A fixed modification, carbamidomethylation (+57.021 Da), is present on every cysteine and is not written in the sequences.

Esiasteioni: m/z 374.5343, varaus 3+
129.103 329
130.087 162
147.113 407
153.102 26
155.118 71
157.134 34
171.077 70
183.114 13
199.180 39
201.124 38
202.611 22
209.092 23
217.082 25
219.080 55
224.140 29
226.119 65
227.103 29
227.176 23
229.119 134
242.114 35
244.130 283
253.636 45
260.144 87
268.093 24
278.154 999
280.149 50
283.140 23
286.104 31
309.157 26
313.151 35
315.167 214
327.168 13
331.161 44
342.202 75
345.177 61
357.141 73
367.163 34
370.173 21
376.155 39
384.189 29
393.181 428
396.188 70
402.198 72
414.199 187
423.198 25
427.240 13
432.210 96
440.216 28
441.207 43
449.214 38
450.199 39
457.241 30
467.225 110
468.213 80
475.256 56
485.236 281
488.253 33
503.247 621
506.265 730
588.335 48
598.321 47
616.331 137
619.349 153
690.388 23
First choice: KDTSAILDMK (secure, 99%)
Modified residues: none
Elemental formula: C47H84N12O17S
Share of listed intensity explained: 79%
Protein match: Diphthine methyltransferase (DPH7, Q9BTV6)
Residues: 86-95
Taxon: Homo sapiens
Order not shown by the fragments: K1-D2
Fragment assignments: 147.11 -> y(1), 278.15 -> y(2), 393.18 -> y(3), 506.27 -> y(4), 253.64 -> y(4)++, 619.35 -> y(5), 690.39 -> y(6), 244.13 -> b(2), 345.18 -> b(3), 432.21 -> b(4), 503.25 -> b(5), 616.33 -> b(6), 129.10 -> y(1)-H2O, 130.09 -> y(1)-NH3, 260.14 -> y(2)-H2O, 376.16 -> y(3)-NH3, 488.25 -> y(4)-H2O, 226.12 -> b(2)-H2O, 227.10 -> b(2)-NH3, 327.17 -> b(3)-H2O, 414.20 -> b(4)-H2O, 485.24 -> b(5)-H2O, 598.32 -> b(6)-H2O, 475.26 -> a(5), 588.34 -> a(6), 199.18 -> internal IL-CO, 201.12 -> internal LD-CO, 217.08 -> internal DT, 227.18 -> internal IL, 229.12 -> internal LD, 342.20 -> internal ILD

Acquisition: Sample: Homo sapiens. Protease: trypsin. Fragment ions were generated by HCD.